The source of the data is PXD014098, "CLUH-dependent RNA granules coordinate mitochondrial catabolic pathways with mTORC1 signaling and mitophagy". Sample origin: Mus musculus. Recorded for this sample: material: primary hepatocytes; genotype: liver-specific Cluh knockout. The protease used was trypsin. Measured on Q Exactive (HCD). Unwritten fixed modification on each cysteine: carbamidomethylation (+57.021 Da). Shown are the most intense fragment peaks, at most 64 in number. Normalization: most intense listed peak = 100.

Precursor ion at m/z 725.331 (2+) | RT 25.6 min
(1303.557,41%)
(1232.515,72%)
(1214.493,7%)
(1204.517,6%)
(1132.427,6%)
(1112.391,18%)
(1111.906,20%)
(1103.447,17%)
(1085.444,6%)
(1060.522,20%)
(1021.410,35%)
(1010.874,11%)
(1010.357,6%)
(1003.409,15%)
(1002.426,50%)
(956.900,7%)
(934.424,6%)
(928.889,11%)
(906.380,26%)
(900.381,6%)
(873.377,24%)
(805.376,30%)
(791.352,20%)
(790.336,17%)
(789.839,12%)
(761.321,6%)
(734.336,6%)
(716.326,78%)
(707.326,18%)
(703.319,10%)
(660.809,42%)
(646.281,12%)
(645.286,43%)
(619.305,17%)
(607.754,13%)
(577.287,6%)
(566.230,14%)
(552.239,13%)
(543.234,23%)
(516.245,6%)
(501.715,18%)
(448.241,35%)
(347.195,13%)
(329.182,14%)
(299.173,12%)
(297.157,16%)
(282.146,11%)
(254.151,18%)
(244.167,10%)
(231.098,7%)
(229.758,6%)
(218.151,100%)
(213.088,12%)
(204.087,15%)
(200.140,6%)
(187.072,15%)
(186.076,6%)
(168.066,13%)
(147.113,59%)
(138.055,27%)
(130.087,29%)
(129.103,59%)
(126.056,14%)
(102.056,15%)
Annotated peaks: 102.056 = a1 | 129.103 = y1-H2O | 130.087 = y1-NH3 | 147.113 = y1 | 200.140 = y2-H2O | 213.088 = internal TE-H2O | 218.151 = y2 | 231.098 = internal TE | 329.182 = y3-H2O | 347.195 = y3 | 448.241 = y4 | 501.715 = b8^2+ | 516.245 = b4 | 543.234 = b9-H2O^2+ | 552.239 = b9^2+ | 577.287 = y5 | 607.754 = b10-H2O^2+ | 645.286 = b5 | 660.809 = y11^2+ | 716.326 = precursor-H2O^2+ | 805.376 = y7 | 873.377 = b7 | 934.424 = y8 | 1002.426 = b8 | 1204.517 = a10 | 1214.493 = b10-H2O | 1232.515 = b10 | 1303.557 = b11
Hits:
- ERTEEPMETEAK: 0.90
- ETREEPMETEAK: 0.05
Formula: C58H96N16O25S; Monoisotopic mass: 1448.6453 Da; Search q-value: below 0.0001; Source protein: Chromodomain-helicase-DNA-binding protein 4 (Chd4, Q6PDQ2); Protein positions: 1628-1639; Organism: Mus musculus; Precursor neutral mass: 1448.647 Da; Order not shown by the fragments: R2-E4, P6-M7